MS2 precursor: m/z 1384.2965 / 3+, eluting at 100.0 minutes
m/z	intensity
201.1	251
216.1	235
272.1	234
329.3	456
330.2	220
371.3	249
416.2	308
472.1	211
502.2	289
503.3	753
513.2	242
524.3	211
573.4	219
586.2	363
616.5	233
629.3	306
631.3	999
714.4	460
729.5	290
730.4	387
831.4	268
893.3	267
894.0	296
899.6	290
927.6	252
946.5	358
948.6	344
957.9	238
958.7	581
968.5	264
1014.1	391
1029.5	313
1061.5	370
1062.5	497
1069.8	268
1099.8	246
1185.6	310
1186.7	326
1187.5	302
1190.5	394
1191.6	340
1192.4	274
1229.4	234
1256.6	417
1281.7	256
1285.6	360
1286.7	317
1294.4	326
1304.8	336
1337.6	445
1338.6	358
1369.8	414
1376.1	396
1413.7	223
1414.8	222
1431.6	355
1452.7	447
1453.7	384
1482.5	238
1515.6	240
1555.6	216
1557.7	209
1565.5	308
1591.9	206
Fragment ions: y6 (631.3) | y5 (503.3) | y3 (329.3) | y13 (1452.7) | y12 (1337.6) | y26^2 (1369.8) | y11 (1190.5) | y7 (730.4) | y13 13C (1453.7) | y10 (1061.5) | b12 (1285.6) | y12 13C (1338.6) | y9 (946.5) | y11 13C (1191.6) | b11 (1186.7) | b12 13C (1286.7) | b23^2 (1185.6) | y4 (416.2) | b11 13C (1187.5) | b8 (899.6) | y8 (831.4) | y20^2 (1069.8) | a2 (201.1) | b21^2 (1099.8) | b18^2 (957.9) | y2 (272.1) | b13 (1413.7) | b13 13C (1414.8) | a15 (1557.7)
Suggested sequence: LDGKLDQEGDDVQTAAEEVLADGDTLDFEDDTVQSSGPR
ID confidence: high, 99%
Modified residues: none | Chemical formula: C171H268N46O74 | Monoisotopic mass: 4149.8622 Da | Source protein: Leucine-rich repeat flightless-interacting protein 1 (LRRFIP1, Q32MZ4) | Position in protein: 652-690 | Precursor neutral mass: 4149.868 Da | Order taken from the database: L1-E8, G9-D11, T14-E18, L20-A21, D22-G23, D24-L26, P38-R39

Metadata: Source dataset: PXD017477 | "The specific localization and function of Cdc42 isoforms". Organism: Homo sapiens. Conditions of this sample: strain: HEK; material: cell lysate; extract: GFP-Trap immunoprecipitation, on-bead trypsin/LysC digest; time: 2 days after transfection. The digesting enzyme was trypsin. MS2 spectra: HCD, acquired on Orbitrap Fusion. Fragment tolerance: 0.5 m/z.